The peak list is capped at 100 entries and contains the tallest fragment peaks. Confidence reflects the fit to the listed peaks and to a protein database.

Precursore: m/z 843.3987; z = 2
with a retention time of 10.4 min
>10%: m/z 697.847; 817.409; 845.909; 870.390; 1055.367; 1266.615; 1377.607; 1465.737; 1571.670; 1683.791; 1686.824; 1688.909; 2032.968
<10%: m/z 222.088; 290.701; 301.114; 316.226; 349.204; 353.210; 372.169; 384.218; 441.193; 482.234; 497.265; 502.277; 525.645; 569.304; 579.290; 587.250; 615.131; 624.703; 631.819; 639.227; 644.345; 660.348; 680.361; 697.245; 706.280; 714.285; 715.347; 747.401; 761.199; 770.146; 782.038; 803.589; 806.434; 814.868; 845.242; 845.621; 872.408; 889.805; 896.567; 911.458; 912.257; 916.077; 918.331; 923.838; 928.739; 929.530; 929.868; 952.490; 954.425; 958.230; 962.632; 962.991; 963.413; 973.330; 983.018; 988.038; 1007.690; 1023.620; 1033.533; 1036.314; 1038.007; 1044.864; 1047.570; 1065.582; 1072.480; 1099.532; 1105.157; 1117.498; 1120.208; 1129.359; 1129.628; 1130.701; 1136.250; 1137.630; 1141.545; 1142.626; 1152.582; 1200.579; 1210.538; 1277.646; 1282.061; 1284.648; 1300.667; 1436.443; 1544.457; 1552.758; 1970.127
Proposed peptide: [Acetyl]-SELNTKTPPAANQASD
P(correct): 0.90
Also possible: none
Molecular formula: C69H112N20O29
Monoisotopic mass: 1684.7904 Da
Error: -4.5 ppm
Bonds covered: 7 of 15
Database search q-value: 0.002
Protein: Purkinje cell protein 4-like protein 1 (Pcp4l1, Q6W8Q3)
Position in protein: 2-17
Protein's organism: Mus musculus
Measured neutral mass: 1684.783 Da
Order taken from the database: S1-N4, K6-T7, P8-A11, A14-S15
Peak assignments: b13++ (697.847) | y9 (870.390) | y11 (1099.532) | b11 (1152.582) | y12 (1200.579) | b12 (1266.615) | b15 (1552.758)

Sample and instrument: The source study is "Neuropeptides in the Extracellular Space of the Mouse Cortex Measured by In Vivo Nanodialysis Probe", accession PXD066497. Taxon: Mus musculus. Prep note: protease digestion skipped. MS instrument: timsTOF Pro.